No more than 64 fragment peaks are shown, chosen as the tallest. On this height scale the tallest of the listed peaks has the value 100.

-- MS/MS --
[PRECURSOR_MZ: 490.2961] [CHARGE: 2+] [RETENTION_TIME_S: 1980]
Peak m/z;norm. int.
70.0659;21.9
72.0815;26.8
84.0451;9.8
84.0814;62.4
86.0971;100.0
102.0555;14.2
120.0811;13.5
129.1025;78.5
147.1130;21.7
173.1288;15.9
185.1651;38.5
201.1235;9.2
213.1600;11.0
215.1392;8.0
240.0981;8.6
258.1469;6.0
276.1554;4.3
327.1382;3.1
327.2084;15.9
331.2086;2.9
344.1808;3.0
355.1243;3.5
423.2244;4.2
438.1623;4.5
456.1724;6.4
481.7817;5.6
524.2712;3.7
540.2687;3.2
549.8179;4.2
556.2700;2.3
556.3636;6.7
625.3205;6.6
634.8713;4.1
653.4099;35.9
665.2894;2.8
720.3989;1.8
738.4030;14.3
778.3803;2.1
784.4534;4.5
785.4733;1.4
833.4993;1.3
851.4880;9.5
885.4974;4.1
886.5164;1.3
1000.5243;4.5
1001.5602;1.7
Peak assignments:
mz,ion
147.1130,y1 +K
276.1554,y2 +E
423.2244,y3 +F
524.2712,y4 +T
625.3205,y5 +T
738.4030,y6 +L
851.4880,y7 +L
129.1025,y1-18
258.1469,y2-18
720.3989,y6-18
481.7817,precursor-17^2
84.0451,imm(E-18)
84.0814,imm(K-17)
86.0971,imm(L/I)
102.0555,imm(E)
120.0811,imm(F)
What it could be:
* KLLTTFEK, probability 99%
Modified residues: none
Formula: C46H78N10O13
Theoretical neutral mass: 978.5750 Da
Precursor error: +2.7 ppm
Explained intensity: 58%
Cleavages seen: 7 of 7
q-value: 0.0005
Source protein: Terminal uridylyltransferase 4 (Tut4, B2RX14)
Location: 1230-1237
Protein's organism: Mus musculus
Residues whose order the peaks leave open: none
Another precursor seems to contribute: IVEQDTMPPKGVR (3+), giving b2 213.1600, y3 331.2086, y6 653.4099, y7 784.4534, y8 885.4974, y9 1000.5243

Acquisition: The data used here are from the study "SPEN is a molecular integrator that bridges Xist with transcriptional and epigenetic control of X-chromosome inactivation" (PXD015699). organism=Mus musculus. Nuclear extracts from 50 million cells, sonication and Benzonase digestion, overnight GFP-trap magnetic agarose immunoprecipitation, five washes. Conditions of this sample: material: nuclear extract; extract: GFP-trap immunoprecipitate. The peptides result from digestion with trypsin. Instrument: Q Exactive HF-X (fragmentation by HCD).